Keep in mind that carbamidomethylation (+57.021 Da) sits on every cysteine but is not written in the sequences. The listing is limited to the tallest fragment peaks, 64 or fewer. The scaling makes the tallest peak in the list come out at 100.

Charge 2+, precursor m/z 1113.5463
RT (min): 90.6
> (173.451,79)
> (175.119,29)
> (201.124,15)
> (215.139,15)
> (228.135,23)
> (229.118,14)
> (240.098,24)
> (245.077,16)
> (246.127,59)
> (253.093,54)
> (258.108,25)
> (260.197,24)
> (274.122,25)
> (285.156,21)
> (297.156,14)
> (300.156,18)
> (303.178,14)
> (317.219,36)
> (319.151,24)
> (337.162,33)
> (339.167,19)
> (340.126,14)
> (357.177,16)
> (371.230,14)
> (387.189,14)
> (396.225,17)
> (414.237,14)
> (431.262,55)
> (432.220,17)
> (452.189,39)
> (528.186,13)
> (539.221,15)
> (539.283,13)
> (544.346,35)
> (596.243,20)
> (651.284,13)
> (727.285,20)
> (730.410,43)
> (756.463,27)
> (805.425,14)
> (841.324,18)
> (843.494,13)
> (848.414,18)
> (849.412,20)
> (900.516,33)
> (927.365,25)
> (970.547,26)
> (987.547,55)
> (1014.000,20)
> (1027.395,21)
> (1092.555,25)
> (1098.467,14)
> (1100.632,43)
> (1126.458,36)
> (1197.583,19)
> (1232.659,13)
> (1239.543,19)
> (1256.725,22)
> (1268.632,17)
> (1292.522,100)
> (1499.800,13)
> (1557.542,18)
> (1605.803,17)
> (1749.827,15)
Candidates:
* AQHDSGMNEGVISGLGEINGLK [35%]
* AQHDSGMNEGVISGIGELNGIK [30%]
* AQHDSGMNEGVISGIGEINGLK [30%]
Assignments for the first candidate: 260.197 y2; 317.219 y3; 431.262 y4; 544.346 y5; 730.410 y7; 843.494 y8; 900.516 y9; 987.547 y10; 1100.632 y11; 1256.725 y13; 1499.800 y15; 1014.000 y20^2; 337.162 b3; 452.189 b4; 539.221 b5; 596.243 b6; 727.285 b7; 841.324 b8; 1027.395 b10; 1126.458 b11; 1239.543 b12; 414.237 y4-NH3; 319.151 b3-H2O; 1098.467 a11; 201.124 IS internal; 228.135 IN internal; 253.093 HD internal; 285.156 ING internal; 300.156 LGE internal; 339.167 EIN-H2O internal; 340.126 HDS internal; 357.177 EIN internal; 371.230 ISGL internal

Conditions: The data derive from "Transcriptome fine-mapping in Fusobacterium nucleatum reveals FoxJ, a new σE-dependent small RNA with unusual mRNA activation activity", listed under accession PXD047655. This one is from Fusobacterium nucleatum subsp. nucleatum ATCC 23726. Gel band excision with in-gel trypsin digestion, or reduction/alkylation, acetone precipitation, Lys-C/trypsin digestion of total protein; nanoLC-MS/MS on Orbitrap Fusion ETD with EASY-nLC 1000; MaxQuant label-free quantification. Protein digestion was performed with trypsin. The fragmentation method was HCD, and the measurements were made on Orbitrap Fusion.